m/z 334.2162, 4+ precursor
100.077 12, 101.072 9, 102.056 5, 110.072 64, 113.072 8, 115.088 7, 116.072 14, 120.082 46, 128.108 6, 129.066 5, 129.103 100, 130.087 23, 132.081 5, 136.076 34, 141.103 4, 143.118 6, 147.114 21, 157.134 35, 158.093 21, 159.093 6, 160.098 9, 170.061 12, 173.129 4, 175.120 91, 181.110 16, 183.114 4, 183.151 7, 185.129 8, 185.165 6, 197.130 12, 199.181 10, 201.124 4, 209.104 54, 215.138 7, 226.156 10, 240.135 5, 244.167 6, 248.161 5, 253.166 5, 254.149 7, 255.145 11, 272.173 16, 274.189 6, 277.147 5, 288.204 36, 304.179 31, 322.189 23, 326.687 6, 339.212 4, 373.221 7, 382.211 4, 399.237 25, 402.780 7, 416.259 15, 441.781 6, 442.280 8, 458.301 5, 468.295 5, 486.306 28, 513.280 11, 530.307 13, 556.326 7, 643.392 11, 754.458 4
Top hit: HALIKKLNQLR (99%)
Modified residues: none
Calculated mass: 1332.8354 Da
Precursor error: +0.2 ppm
Share of listed intensity explained: 48%
Backbone bonds with an ion: 7 of 10
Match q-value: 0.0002
From protein: Heat shock protein 75 kDa, mitochondrial (TRAP1, Q12931)
Position in protein: 648-658
Observed mass: 1332.836 Da
Order not shown by the fragments: H1-A2, I4-K6
Fragment ions: 175.120: y1+, 110.072: imm H, 209.104: b2+, 288.204: y2+, 157.134: int(AL-CO), 304.179: b3-H2O+, 399.237: y3-NH3+, 322.189: b3+, 158.093: y1-NH3+, 181.110: a2+, 416.259: y3+, 530.307: y4+, 513.280: y4-NH3+, 643.392: y5+, 101.072: imm Q, 185.129: int(AL), 402.780: b7++, 441.781: y7-NH3++, 754.458: y6-NH3+

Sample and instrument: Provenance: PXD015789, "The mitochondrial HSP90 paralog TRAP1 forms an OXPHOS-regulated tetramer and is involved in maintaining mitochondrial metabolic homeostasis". The sample originates from Homo sapiens. Recorded for this sample: strain: HEK293T; material: mitochondrial lysate pull-down; treatment: bait: TRAP1 wild type. The digestion used trypsin. Instrument: Q Exactive; fragmentation: HCD.